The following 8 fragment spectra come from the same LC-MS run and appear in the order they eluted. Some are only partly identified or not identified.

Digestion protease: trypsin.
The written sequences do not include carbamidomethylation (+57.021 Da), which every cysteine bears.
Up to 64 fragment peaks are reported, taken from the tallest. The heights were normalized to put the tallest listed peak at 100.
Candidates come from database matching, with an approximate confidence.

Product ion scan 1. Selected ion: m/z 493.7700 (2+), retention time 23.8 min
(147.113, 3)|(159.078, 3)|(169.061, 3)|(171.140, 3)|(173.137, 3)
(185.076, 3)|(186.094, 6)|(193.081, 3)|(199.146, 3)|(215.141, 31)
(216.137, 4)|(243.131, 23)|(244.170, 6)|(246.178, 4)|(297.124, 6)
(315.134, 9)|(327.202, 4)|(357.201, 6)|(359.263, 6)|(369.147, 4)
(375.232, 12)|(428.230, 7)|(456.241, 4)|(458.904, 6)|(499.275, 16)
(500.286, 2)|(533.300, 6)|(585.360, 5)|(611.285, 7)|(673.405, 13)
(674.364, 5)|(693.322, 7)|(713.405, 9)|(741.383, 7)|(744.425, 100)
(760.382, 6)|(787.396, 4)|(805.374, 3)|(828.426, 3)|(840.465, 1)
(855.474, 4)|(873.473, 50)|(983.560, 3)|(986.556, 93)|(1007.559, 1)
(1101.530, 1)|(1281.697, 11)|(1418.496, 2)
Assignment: unknown

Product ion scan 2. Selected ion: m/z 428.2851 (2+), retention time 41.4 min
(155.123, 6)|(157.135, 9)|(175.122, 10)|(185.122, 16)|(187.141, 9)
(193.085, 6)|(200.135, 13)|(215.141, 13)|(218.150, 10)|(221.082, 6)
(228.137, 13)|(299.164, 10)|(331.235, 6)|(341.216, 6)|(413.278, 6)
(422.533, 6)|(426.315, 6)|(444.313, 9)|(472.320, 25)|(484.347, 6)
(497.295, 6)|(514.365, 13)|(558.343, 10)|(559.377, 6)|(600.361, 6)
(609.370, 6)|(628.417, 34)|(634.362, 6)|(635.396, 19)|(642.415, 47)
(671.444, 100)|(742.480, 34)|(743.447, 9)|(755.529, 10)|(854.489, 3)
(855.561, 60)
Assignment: LAINLLAK, probability 90%
PTMs: none | Chemical formula: C40H74N10O10
Interpreted peaks: a2 = 157.135 | y2 = 218.150 | y3 = 331.235 | internal INL = 341.216 | y4 = 444.313 | y6 = 671.444 | y7 = 742.480 | p = 855.561

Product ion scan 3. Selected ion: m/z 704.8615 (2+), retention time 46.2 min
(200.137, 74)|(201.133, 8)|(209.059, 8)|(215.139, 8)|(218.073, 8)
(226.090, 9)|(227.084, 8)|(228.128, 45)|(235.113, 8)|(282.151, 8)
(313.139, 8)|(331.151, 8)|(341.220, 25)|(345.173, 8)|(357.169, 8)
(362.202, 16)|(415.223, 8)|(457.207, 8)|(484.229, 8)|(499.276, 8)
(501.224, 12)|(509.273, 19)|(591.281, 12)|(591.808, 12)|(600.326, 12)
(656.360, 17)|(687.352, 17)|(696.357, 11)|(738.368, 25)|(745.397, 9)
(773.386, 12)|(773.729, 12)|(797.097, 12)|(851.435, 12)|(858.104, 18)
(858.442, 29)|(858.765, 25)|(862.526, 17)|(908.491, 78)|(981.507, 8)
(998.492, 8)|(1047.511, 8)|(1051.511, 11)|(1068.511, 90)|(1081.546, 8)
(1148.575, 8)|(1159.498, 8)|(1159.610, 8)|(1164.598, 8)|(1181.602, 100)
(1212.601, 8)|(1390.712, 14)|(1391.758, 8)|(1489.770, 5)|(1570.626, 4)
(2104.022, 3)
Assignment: not identified

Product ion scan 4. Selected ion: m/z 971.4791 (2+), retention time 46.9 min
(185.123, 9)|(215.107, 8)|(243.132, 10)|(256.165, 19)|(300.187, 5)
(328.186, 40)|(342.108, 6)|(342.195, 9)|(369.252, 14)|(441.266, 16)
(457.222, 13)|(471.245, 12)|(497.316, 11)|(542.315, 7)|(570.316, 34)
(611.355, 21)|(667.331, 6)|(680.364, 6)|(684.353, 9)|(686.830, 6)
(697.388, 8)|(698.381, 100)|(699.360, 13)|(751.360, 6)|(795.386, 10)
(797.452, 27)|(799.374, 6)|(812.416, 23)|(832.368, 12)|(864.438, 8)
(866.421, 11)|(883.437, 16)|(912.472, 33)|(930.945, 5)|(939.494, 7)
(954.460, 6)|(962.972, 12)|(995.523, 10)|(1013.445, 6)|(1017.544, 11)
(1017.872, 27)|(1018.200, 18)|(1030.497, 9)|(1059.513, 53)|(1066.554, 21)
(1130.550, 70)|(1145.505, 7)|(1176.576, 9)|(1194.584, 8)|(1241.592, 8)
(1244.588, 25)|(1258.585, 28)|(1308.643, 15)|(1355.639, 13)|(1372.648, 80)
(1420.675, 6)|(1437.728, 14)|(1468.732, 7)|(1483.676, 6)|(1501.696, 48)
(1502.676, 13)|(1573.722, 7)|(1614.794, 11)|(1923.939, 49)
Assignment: ASWVTRGATEADYHLHK, probability 35%
Interpreted peaks: b9-NH3^2+ = 457.222 | y5-NH3 = 680.364 | b6-NH3 = 684.353 | y5 = 697.388 | y12^2+ = 699.360 | y6-NH3 = 795.386 | y6 = 812.416 | y7-NH3 = 866.421 | y7 = 883.437 | b9-H2O = 912.472 | p-NH3^2+ = 962.972 | b10 = 1059.513 | b11 = 1130.550 | y11 = 1241.592

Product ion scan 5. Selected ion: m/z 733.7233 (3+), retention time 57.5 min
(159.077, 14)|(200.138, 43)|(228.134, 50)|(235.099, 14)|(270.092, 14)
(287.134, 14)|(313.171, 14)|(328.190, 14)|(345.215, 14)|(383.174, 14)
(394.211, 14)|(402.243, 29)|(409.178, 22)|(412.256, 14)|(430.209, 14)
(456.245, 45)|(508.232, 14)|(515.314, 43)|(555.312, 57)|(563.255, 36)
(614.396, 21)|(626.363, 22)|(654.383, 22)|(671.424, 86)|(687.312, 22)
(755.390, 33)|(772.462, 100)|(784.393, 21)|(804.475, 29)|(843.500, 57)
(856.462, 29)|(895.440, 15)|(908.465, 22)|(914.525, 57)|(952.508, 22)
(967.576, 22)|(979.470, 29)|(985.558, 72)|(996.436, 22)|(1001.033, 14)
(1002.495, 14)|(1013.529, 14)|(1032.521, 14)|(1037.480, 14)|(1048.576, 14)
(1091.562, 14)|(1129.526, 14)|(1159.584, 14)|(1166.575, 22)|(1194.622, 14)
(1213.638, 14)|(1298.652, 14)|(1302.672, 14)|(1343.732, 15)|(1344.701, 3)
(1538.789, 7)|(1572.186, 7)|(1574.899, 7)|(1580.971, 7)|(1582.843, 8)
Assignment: no reliable match

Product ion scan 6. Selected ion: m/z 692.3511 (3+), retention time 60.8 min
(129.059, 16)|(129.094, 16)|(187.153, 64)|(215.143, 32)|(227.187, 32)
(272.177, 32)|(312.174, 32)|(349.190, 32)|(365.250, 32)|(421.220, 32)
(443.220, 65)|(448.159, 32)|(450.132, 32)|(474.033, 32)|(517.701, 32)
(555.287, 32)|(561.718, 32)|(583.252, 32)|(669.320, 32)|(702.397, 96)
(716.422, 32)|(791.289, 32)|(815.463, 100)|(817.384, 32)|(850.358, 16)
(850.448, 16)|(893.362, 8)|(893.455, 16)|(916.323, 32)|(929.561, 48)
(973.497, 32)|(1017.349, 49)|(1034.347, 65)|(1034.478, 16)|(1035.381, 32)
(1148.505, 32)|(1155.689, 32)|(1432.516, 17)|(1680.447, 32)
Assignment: TIQQCCENILLNAAWLK, probability 80%
Interpreted peaks: b2 = 215.143 | y6 = 702.397 | y7 = 815.463 | y10 = 1155.689

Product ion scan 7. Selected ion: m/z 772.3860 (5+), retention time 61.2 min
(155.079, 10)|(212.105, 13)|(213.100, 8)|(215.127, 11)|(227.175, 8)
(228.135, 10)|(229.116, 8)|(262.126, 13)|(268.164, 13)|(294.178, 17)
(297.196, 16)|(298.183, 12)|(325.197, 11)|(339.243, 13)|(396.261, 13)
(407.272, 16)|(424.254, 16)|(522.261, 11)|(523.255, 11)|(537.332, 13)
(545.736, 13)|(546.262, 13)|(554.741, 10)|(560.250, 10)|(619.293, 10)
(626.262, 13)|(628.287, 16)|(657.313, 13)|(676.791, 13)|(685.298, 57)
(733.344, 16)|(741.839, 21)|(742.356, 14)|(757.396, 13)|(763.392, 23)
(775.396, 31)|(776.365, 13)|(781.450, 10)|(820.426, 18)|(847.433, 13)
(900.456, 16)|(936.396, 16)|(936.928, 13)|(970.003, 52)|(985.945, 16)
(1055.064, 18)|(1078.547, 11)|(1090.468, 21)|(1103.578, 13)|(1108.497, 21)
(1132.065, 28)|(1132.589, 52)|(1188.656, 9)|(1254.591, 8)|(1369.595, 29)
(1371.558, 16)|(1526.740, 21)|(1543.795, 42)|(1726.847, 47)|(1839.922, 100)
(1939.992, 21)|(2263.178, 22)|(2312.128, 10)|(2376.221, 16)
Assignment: DPNPM[Oxidation]HIDATFNIIGPGLVLSNPDRPCHQIDLFK, probability 90%
PTMs: oxidation on M5 | Chemical formula: C171H265N47O51S2
Interpreted peaks: internal PN = 212.105 | internal II = 227.175 | internal NI = 228.135 | y2 = 294.178 | y3 = 407.272 | y8-NH3^2+ = 522.261 | b10-H2O^2+ = 545.736 | b10^2+ = 554.741 | b12-NH3^2+ = 676.791 | b12^2+ = 685.298 | b13^2+ = 741.839 | y12^2+ = 763.392 | b8 = 936.396 | y16^2+ = 970.003 | y18^2+ = 1055.064 | b10-H2O = 1090.468 | y19^2+ = 1103.578 | b12 = 1369.595 | y14 = 1726.847 | y15 = 1839.922 | y20 = 2263.178 | y21 = 2376.221

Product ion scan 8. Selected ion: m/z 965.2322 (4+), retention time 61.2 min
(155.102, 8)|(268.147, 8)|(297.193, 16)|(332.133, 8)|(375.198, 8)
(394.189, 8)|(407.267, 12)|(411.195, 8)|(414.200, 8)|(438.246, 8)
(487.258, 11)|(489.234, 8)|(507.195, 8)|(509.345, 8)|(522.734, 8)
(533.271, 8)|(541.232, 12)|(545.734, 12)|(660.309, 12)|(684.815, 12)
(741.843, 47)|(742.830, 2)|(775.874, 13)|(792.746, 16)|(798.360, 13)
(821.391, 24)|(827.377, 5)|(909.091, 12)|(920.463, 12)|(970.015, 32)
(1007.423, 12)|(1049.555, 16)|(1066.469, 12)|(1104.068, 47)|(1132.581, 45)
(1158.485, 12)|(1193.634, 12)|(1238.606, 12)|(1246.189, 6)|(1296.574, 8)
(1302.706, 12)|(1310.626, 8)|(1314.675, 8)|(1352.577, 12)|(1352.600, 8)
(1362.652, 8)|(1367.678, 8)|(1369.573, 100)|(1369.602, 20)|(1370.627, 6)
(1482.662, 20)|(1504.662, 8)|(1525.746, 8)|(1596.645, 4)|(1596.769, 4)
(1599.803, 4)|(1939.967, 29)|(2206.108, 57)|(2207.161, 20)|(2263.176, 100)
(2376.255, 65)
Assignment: DPNPM[Oxidation]HIDATFNIIGPGLVLSNPDRPCHQIDLFK, probability 90%
PTMs: oxidation on M5 | Chemical formula: C171H265N47O51S2
Interpreted peaks: y3 = 407.267 | b10-H2O^2+ = 545.734 | b13^2+ = 741.843 | y21^3+ = 792.746 | y15^2+ = 920.463 | y16^2+ = 970.015 | b9 = 1007.423 | b12-NH3 = 1352.577 | b12 = 1369.573 | b13 = 1482.662 | y12 = 1525.746 | y19 = 2206.108 | y20 = 2263.176 | y21 = 2376.255